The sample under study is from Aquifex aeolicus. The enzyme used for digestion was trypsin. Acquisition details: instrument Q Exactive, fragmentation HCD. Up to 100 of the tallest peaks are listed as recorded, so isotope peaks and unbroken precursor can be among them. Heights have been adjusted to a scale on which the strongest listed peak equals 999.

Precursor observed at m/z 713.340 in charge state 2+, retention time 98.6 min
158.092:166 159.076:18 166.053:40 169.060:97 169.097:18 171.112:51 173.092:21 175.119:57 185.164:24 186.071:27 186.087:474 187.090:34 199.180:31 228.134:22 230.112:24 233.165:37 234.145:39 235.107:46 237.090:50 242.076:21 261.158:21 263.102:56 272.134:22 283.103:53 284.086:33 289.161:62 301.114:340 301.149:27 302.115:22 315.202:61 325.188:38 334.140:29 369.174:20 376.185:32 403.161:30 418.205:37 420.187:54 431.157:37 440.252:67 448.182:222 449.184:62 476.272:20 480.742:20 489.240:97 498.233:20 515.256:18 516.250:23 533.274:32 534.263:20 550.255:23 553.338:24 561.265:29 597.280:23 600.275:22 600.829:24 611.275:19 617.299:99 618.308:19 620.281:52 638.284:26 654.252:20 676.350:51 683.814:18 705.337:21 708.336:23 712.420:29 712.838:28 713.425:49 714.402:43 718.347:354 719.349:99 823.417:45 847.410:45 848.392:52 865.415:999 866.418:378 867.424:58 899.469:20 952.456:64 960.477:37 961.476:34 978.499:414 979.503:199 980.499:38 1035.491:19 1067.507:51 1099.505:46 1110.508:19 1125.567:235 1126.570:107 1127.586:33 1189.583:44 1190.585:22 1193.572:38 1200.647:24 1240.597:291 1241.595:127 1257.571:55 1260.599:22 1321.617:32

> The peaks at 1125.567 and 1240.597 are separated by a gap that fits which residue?
The residue mass of aspartate (D) is 115.027, which matches the gap of 115.030.

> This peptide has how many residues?
Its length is 12 residues.

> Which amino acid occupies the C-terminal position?
It is arginine (R).

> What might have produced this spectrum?
* NADFIFTQAENR - confident

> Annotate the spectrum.
158.092: a2, 169.060: b2-NH3, 175.119: y1, 186.087: b2, 187.090: b2 M+1, 230.112: int(TQ), 233.165: int(FI-CO), 235.107: int(DF-CO), 261.158: int(FI), 263.102: int(DF), 272.134: y2-NH3, 283.103: b3-H2O, 284.086: b3-NH3, 289.161: y2, 301.114: b3, 301.149: int(TQA), 302.115: b3 M+1, 334.140: int(ADF), 376.185: int(DFI), 418.205: y3, 420.187: a4, 431.157: b4-NH3, 448.182: b4, 449.184: b4 M+1, 489.240: y4, 533.274: a5, 561.265: b5, 600.275: y5-NH3, 617.299: y5, 708.336: b6, 718.347: y6, 719.349: y6 M+1, 847.410: y7-H2O, 848.392: y7-NH3, 865.415: y7, 866.418: y7 M+1, 867.424: y7 M+2, 978.499: y8, 979.503: y8 M+1, 980.499: y8 M+2, 1125.567: y9, 1126.570: y9 M+1, 1240.597: y10, 1241.595: y10 M+1
Likely interfering peptide: AVGTM[+15.9949]EFAEEISK/2 at m/z 714.34, with 171.112: b2, 228.134: b3, 234.145: y2, 476.272: y4, 676.350: y6, 823.417: y7, 952.456: y8, 1257.571: y11